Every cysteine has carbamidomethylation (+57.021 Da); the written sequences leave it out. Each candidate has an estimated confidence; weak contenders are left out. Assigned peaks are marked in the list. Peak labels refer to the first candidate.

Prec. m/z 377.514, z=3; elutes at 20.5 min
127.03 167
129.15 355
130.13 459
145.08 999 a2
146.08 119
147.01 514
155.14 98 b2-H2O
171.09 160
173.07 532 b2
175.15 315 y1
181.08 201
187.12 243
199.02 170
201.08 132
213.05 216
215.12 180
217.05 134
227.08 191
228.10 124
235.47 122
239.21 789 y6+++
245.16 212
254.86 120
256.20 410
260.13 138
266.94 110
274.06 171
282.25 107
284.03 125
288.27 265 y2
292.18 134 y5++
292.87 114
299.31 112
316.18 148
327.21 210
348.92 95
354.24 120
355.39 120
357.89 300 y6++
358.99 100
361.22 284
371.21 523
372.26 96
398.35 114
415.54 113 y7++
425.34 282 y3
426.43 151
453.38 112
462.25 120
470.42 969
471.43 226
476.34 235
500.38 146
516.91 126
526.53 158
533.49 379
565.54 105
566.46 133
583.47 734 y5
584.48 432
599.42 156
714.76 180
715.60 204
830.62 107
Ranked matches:
1) TAEDMGTHLR [confident]
Molecular formula: C45H75N15O17S; Calculated mass: 1129.5186 Da; Share of listed intensity explained: 30%; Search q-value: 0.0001; Precursor neutral mass: 1129.520 Da; Order not fixed by the main ion series: T1-A2, G6-T7

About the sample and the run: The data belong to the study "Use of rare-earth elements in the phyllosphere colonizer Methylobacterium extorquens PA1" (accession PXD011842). organism=Methylorubrum extorquens PA1. Sample details: strain: PA1; material: bacterial cells. Proteins were digested with trypsin. Recorded with HCD fragmentation (instrument: Orbitrap Fusion). The fragment scans are low resolution (about ±0.5 m/z).